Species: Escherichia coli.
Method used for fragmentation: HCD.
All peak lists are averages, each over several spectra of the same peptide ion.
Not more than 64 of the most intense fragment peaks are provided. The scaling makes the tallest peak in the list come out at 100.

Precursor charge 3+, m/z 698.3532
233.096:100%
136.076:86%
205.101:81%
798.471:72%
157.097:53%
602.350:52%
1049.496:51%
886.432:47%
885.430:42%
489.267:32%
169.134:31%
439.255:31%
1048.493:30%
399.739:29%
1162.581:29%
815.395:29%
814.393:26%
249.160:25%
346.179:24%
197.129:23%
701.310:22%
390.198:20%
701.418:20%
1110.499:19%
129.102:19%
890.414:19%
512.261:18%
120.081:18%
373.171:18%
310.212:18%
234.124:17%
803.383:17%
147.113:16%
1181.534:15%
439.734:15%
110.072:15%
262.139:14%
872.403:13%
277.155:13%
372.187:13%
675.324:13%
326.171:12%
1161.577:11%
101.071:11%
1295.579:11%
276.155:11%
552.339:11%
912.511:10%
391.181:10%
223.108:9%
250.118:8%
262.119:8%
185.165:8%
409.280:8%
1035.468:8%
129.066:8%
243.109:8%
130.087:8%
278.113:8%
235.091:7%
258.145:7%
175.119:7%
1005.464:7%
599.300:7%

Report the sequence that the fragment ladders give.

With a charge of 3+, the precursor at m/z 698.3532 amounts to 2092.038 Da as a neutral molecule.

We read the y series from the C-terminus, starting from water plus a proton (19.018):
y1 147.113: +128.095 = K
y2 262.139: +115.026 = D
y3 390.198: +128.059 = Q
y4 489.267: +99.069 = V
y5 602.350: +113.083 = L/I
y6 701.418: +99.068 = V
y7 798.471: +97.053 = P
y8 912.511: +114.040 = N
Last y ion to MH+: 1180.53 = an unresolved gap

b ladder, read from the N-terminal end, beginning with a proton (1.007):
b2 262.119: +261.112 = a gap that fits F + N (order open)
b4 512.261: +250.142 = a gap that fits H + L/I (order open)
b5 675.324: +163.063 = Y
b6 803.383: +128.059 = Q
b7 890.414: +87.031 = S
b9 1110.499: +220.085 = a gap that fits G + Y (order open)
b10 1181.534: +71.035 = A
b11 1295.579: +114.045 = N

The steps fix (261.112 Da)(250.142 Da)YQS(220.085 Da)ANPVLVQDK, where a mass stands for residues that they leave open. I and L are not distinguished.

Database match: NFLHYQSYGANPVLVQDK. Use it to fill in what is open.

NF weighs 261.111, for the gap of 261.112.
LH weighs 250.143, for the gap of 250.142.
YG weighs 220.085, for the gap of 220.085.
Peptide mass: 2092.038 Da (calculated).

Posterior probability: 0.99
Matched peaks:
101.071,imm(Q)
110.072,imm(H)
120.081,imm(F)
129.066,internal-GA
129.102,y1-H2O+
130.087,y1-NH3+
136.076,imm(Y)
147.113,y1+
169.134,internal-PV-CO
197.129,internal-PV
234.124,a2+
243.109,internal-GAN
262.119,b2+
262.139,y2+
310.212,internal-PVL
372.187,y3-H2O+
373.171,y3-NH3+
390.198,y3+
399.739,y7++
409.280,internal-PVLV
489.267,y4+
512.261,b4+
602.350,y5+
675.324,b5+
701.418,y6+
798.471,y7+
803.383,b6+
872.403,b7-H2O+
890.414,b7+
912.511,y8+
1035.468,b8-H2O+
1110.499,b9+
1181.534,b10+
1295.579,b11+